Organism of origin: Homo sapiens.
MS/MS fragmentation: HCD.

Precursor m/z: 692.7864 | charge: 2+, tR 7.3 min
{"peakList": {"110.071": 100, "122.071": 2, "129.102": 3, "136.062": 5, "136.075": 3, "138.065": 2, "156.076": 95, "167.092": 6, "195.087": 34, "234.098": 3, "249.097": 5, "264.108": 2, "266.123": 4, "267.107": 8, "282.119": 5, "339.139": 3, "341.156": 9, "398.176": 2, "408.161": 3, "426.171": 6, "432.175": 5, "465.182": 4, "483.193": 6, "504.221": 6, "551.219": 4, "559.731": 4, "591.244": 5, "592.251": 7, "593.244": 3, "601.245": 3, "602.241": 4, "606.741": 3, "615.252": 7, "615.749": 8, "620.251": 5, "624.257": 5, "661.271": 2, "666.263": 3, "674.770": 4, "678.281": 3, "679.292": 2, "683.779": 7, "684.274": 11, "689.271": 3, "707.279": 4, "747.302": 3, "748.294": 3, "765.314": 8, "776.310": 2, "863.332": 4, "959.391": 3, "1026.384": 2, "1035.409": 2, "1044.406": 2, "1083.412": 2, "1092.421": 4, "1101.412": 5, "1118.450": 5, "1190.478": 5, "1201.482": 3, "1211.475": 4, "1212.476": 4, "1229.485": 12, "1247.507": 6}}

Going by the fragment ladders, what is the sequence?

At charge 2+, a precursor m/z of 692.7864 gives a neutral mass of 1383.558 Da.

y ladder as read from the C-terminus, with water plus a proton (19.018) as the base:
y1 156.076: +137.058 = H
y3 341.156: +185.080 = possibly A + N, or G + Q (order not shown)
y4 504.221: +163.065 = Y
y5 591.244: +87.023 = S
y6 678.281: +87.037 = S
y7 765.314: +87.033 = S
y9 959.391: +194.077 = possibly G + H (order not shown)
y ion 1190.478: +231.087 = possibly A + C(+57.02) (order not shown)
y ion 1247.507: +57.029 = G
Beyond the last y ion, up to the whole peptide (MH+): 137.06 = H

From a start of one proton (1.007), the b ions read from the N-terminal end:
b2 195.087: +194.080 = possibly G + H (order not shown)
b3 282.119: +87.032 = S
b4 339.139: +57.020 = G
b5 426.171: +87.032 = S
b6 483.193: +57.022 = G
b7 620.251: +137.058 = H
b8 707.279: +87.028 = S
b ion 1044.406: +337.127 = a stretch that the mass alone does not identify
b ion 1229.485: +185.079 = possibly A + N, or G + Q (order not shown)
Beyond the last b ion, up to the whole peptide (MH+, less water): 137.07 = H

Together the steps give HGSGSGHSSSY<gap 185.079>H, with each open stretch written as its mass.

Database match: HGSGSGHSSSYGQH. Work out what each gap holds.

GQ weighs 185.080, for the gap of 185.079.
Peptide mass: 1383.555 Da (calculated).

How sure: almost certain, 99%
Fragment annotation:
m/z 110.071: H immonium
m/z 156.076: y1
m/z 195.087: b2
m/z 1229.485: b13
m/z 684.274: precursor-NH3^2+
m/z 341.156: y3
m/z 765.314: y7
m/z 267.107: y2-NH3
m/z 615.749: b13^2+ iso1
m/z 683.779: precursor-H2O^2+
m/z 615.252: b13^2+
m/z 483.193: b6
m/z 167.092: a2
m/z 426.171: b5
m/z 504.221: y4
m/z 1247.507: y13
m/z 624.257: y13^2+
m/z 591.244: y5
m/z 1190.478: y12
m/z 432.175: b10-H2O^2+
m/z 282.119: b3
m/z 620.251: b7
m/z 551.219: b12^2+
m/z 1212.476: b13-H2O iso1
m/z 707.279: b8
m/z 465.182: b6-H2O
m/z 266.123: y2-H2O
m/z 1211.475: b13-H2O
m/z 863.332: b10-H2O
m/z 602.241: b7-H2O
m/z 748.294: y7-NH3
m/z 606.741: b13-NH3^2+
m/z 678.281: y6
m/z 408.161: b5-H2O
m/z 747.302: y7-H2O
m/z 339.139: b4
m/z 136.075: Y immonium
m/z 959.391: y9
m/z 689.271: b8-H2O
m/z 679.292: a8
m/z 1044.406: b11
m/z 1083.412: b12-H2O
m/z 138.065: y1-H2O
m/z 264.108: b3-H2O
m/z 776.310: b9-H2O
m/z 398.176: a5